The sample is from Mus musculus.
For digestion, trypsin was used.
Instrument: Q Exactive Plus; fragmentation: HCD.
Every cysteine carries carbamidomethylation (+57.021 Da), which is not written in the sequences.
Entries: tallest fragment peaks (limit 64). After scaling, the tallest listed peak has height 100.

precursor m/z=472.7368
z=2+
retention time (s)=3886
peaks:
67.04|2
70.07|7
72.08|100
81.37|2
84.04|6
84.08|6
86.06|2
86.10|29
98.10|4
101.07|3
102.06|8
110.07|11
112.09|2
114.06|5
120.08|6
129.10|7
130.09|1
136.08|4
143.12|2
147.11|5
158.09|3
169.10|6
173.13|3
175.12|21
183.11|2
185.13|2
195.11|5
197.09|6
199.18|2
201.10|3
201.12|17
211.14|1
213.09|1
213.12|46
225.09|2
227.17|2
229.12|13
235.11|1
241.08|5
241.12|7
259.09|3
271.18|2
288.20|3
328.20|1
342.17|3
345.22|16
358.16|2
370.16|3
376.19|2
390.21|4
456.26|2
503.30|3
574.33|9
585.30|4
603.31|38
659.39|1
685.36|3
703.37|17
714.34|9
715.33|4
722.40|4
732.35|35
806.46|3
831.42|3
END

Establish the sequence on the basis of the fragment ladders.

In neutral form, the 2+ precursor at m/z 472.7368 has a mass of 943.459 Da.

The y series goes from the C-terminus, and its starting value is water plus a proton (19.018):
y1 175.12: +156.10 = R
y2 288.20: +113.08 = L/I
y3 345.22: +57.02 = G
y5 603.31: +258.09 = a gap consistent with E + E
y6 732.35: +129.04 = E
y7 831.42: +99.07 = V
Subtract the last y ion from the whole peptide (MH+): 113.05 = A with the terminal +42.01

The b-ion series, read from the N-terminus, with a start of 1.007 (one proton):
b1 114.06: +113.05 = A with the terminal +42.01
b2 213.12: +99.06 = V
b3 342.17: +129.05 = E

Sequence with mass gaps: (ac)-AVE<gap 258.09>GLR. L is written for L/I.

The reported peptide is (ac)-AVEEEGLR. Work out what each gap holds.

- EE: calculated 258.085, observed 258.09
Whole peptide: calculated 943.461 Da, measured 943.459.

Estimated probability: 0.99
Fragment matches: [(72.08, "V immonium"), (84.04, "E-H2O immonium"), (86.06, "a1"), (86.10, "L/I immonium"), (102.06, "E immonium"), (112.09, "R-NH3 immonium"), (114.06, "b1"), (158.09, "y1-NH3"), (175.12, "y1"), (185.13, "a2"), (195.11, "b2-H2O"), (201.12, "internal-VE-CO"), (213.12, "b2"), (229.12, "internal-VE"), (241.08, "internal-EE-H2O"), (259.09, "internal-EE"), (271.18, "y2-NH3"), (288.20, "y2"), (328.20, "y3-NH3"), (342.17, "b3"), (345.22, "y3"), (358.16, "y6-NH3^2"), (456.26, "y4-H2O"), (585.30, "y5-H2O"), (603.31, "y5"), (714.34, "y6-H2O"), (732.35, "y6"), (831.42, "y7")]